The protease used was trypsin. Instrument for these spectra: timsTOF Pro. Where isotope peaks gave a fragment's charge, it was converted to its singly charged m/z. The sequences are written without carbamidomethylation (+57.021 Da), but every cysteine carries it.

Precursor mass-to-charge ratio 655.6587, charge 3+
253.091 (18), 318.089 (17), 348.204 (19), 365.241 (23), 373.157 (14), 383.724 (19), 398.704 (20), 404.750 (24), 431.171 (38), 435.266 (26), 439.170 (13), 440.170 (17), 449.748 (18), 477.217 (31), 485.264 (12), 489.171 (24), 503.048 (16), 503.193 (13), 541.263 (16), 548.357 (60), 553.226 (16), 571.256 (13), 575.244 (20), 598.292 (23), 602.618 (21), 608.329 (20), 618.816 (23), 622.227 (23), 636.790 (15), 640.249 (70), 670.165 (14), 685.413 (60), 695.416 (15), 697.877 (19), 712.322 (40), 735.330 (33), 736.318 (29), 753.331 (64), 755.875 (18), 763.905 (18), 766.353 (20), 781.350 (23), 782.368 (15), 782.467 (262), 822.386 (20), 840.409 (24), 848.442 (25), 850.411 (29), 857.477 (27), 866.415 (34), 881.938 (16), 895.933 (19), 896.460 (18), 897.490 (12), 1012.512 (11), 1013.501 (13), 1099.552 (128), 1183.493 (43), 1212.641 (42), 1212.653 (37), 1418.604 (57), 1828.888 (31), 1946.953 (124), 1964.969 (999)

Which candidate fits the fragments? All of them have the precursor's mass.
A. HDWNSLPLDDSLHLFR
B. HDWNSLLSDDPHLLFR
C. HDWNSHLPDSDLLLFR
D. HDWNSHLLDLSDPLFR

(B)
How many b and y ions match? 11 for A, 18 for B, 9 for C and 8 for D.

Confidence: 99%
Fragment matches: 253.091 -> b2, 348.204 -> int(PHL), 435.266 -> y3, 439.170 -> b3, 548.357 -> y4, 553.226 -> b4, 622.227 -> b5-H2O, 640.249 -> b5, 685.413 -> y5, 697.877 -> y12-H2O(2+), 735.330 -> b6-H2O, 736.318 -> b6-NH3, 753.331 -> b6, 763.905 -> y13(2+), 782.467 -> y6, 822.386 -> b14(2+), 848.442 -> y14-NH3(2+), 866.415 -> b7, 895.933 -> b15(2+), 897.490 -> y7, 1012.512 -> y8, 1099.552 -> y9, 1183.493 -> b10, 1212.641 -> y10, 1964.969 -> precursor